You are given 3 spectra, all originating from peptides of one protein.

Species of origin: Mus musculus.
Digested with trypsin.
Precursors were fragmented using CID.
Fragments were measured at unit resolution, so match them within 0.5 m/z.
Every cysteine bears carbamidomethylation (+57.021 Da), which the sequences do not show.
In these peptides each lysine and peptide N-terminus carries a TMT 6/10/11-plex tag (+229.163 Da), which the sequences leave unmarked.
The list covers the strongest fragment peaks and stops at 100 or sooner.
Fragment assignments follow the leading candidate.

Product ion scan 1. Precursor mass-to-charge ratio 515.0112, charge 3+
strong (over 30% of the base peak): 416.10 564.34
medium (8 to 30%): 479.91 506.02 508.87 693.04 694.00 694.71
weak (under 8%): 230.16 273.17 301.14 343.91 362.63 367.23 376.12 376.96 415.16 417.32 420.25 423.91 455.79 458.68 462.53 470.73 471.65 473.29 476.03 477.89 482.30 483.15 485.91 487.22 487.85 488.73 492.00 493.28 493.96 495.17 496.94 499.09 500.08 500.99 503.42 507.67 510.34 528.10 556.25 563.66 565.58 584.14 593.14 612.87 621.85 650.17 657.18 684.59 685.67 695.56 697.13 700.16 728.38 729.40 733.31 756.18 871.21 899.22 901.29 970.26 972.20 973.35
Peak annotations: 301.14 = b1, 367.23 = y2(2+), 376.12 = y1, 376.96 = y1 13C, 416.10 = b2, 423.91 = y3(2+), 479.91 = y4(2+), 508.87 = parent-H2O(3+), 564.34 = y6(2+), 584.14 = b4, 621.85 = y7(2+)
Best hit: ADPALIKK 99%

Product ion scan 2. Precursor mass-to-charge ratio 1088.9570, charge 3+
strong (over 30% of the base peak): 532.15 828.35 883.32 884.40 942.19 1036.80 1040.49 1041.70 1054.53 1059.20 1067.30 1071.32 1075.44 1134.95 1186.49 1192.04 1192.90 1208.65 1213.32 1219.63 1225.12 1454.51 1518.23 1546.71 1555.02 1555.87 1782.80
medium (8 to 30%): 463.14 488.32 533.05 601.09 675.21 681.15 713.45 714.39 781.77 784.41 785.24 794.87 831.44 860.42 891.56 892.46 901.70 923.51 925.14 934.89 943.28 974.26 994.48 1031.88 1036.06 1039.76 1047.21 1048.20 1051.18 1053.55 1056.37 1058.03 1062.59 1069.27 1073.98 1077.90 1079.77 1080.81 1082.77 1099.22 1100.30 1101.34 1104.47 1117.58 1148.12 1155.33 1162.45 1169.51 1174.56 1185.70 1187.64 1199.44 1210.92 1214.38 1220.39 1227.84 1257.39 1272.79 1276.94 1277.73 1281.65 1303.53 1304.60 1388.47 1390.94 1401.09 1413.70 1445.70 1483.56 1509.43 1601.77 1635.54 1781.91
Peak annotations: 532.15 = y2, 533.05 = y2 13C, 784.41 = b5, 794.87 = y20(3+), 883.32 = b6, 884.40 = b6 13C, 891.56 = y14(2+), 942.19 = y15(2+), 1040.49 = y17(2+), 1148.12 = y19(2+), 1169.51 = b9-NH3, 1186.49 = b9, 1187.64 = b9 13C, 1192.04 = y20(2+), 1213.32 = y8, 1214.38 = y8 13C, 1276.94 = y22(2+), 1413.70 = y10, 1454.51 = y25(2+), 1483.56 = b12, 1781.91 = y14
Best hit: QQNLAVSESPVTPSALAELLNLLDRK 99%

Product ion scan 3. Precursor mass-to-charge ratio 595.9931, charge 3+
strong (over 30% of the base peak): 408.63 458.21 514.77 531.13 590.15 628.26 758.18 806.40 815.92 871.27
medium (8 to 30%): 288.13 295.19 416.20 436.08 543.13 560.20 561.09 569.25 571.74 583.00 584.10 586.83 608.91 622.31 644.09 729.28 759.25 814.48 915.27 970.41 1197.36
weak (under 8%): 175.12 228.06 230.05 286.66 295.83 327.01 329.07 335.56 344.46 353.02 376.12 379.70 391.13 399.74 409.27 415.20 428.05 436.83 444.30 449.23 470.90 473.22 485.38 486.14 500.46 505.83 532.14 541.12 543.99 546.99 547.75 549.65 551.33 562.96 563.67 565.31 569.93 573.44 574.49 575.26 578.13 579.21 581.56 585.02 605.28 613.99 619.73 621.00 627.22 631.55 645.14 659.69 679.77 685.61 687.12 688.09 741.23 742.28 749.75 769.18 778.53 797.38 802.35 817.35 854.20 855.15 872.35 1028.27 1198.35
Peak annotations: 288.13 = y2, 408.63 = b6(2+), 416.20 = y3, 436.08 = y7(2+), 458.21 = b7(2+), 514.77 = b8(2+), 531.13 = y4, 549.65 = y9(2+), 560.20 = b4, 571.74 = b9(2+), 590.15 = parent-H2O(3+), 628.26 = b10(2+), 644.09 = y5, 645.14 = y5 13C, 688.09 = b5, 758.18 = y6, 759.25 = y6 13C, 806.40 = b13(2+), 871.27 = y7, 872.35 = y7 13C, 915.27 = b7, 970.41 = y8, 1028.27 = b8
Best hit: GADSQQVINIDQLR 99%

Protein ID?
Glutamyl-tRNA(Gln) amidotransferase subunit B, mitochondrial (Gatb, Q99JT1).

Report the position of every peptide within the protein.
GADSQQVINIDQLR (357-370), QQNLAVSESPVTPSALAELLNLLDRK (436-461), ADPALIKK (542-549).

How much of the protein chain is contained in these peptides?
The peptides include 48 of the 557 residues of the protein (9%).